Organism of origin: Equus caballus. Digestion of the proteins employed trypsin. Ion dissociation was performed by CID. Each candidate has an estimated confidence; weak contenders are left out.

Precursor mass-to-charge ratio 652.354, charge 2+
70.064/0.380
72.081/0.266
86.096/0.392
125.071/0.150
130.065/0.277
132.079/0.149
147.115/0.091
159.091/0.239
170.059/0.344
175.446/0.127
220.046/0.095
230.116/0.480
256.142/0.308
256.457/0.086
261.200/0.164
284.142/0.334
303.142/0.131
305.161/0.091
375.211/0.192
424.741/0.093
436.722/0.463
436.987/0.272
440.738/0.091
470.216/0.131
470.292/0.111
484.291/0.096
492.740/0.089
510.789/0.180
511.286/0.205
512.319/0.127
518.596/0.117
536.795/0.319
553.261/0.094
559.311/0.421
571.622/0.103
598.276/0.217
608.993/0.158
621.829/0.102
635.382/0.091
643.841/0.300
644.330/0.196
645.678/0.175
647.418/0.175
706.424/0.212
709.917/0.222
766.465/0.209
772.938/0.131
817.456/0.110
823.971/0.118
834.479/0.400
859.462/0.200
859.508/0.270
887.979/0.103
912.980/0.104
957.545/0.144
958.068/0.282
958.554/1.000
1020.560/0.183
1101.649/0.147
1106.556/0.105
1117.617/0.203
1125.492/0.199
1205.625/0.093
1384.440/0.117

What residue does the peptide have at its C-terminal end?
Residue: arginine (R).

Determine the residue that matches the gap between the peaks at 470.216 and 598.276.
Gap 128.060: glutamine (Q), residue mass 128.059.

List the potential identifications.
WPWQASLLFR - secure, 99%

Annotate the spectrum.
70.064 Imm-P; 86.096 Imm-L/I; 159.091 Imm-W; 256.142 a2; 284.142 b2; 305.161 y2-NH3; 470.216 b3; 510.789 y8++; 511.286 y8++ isotope; 559.311 y9++; 598.276 b4; 635.382 y5; 643.841 p-NH3++; 706.424 y6; 817.456 y7-NH3; 834.479 y7; 1020.560 y8; 1117.617 y9

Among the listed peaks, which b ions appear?
b2, b3 and b4.